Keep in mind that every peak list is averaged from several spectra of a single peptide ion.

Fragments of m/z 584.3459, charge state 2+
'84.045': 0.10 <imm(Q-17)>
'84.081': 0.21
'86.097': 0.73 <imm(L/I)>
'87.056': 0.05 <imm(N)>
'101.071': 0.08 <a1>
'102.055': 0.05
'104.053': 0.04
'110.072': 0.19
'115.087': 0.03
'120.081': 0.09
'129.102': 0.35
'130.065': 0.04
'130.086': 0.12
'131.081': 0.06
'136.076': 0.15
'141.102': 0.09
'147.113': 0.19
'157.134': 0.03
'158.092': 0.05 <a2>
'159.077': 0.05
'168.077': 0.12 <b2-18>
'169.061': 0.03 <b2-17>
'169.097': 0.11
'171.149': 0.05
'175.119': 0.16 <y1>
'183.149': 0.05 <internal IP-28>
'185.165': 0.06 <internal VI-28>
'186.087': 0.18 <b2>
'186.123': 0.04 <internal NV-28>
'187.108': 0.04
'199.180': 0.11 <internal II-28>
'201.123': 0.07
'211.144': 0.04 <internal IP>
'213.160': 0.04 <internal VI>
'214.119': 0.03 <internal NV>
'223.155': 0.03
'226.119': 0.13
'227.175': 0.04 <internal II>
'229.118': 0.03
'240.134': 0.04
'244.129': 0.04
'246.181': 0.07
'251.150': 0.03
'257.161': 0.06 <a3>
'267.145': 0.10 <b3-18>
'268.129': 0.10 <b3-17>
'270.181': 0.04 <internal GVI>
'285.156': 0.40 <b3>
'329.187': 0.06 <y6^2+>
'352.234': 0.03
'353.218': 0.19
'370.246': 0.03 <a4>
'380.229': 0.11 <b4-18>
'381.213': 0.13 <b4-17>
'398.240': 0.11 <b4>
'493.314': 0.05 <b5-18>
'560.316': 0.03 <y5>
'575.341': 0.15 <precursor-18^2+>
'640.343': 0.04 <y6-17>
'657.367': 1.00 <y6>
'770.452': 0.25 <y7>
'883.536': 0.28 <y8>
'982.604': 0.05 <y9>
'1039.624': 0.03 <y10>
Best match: QGVIIPTANVR 99%
Mods: none
Molecular formula: C51H90N16O15
Theoretical neutral mass: 1166.6772 Da
Matched intensity: 66%
Cleavages seen: 7 of 10
Taxon: Escherichia coli
Order not shown by the fragments: T7-V10

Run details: Biological source: Escherichia coli. For these spectra the fragmentation method was HCD.